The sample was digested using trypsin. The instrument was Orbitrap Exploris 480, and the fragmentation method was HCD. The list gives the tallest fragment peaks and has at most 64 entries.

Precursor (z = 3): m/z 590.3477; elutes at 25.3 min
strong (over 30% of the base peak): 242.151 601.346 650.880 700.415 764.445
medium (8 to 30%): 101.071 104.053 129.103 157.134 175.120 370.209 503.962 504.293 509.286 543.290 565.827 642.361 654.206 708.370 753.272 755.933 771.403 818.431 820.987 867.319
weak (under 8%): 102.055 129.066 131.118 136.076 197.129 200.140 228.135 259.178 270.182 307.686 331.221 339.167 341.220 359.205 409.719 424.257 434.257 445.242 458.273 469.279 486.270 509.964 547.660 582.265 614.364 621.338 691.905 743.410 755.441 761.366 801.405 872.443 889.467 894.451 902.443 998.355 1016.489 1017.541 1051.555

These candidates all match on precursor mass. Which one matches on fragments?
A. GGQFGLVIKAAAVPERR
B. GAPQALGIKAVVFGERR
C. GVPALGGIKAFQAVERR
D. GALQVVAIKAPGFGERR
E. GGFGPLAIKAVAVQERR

D

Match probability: 0.99
Fragment assignments: a2 = 101.07; Imm-E = 102.06; b2 = 129.07; y1 = 175.12; int KA = 200.14; int QV = 228.14; b3 = 242.15; int VVA = 270.18; y2 = 331.22; int LQV = 341.22; b4 = 370.21; y7++ = 409.72; y8++ = 445.24; b5 = 469.28; y9++ = 509.29; y14+++ = 509.96; y15+++ = 547.66; y10++ = 565.83; y11++ = 601.35; y12-NH3++ = 642.36; y12++ = 650.88; y13-NH3++ = 691.91; y13++ = 700.42; y14-H2O++ = 755.44; y14-NH3++ = 755.93; y14++ = 764.45; y7-NH3 = 801.41; y7 = 818.43; y15++ = 820.99; y8-NH3 = 872.44; y8 = 889.47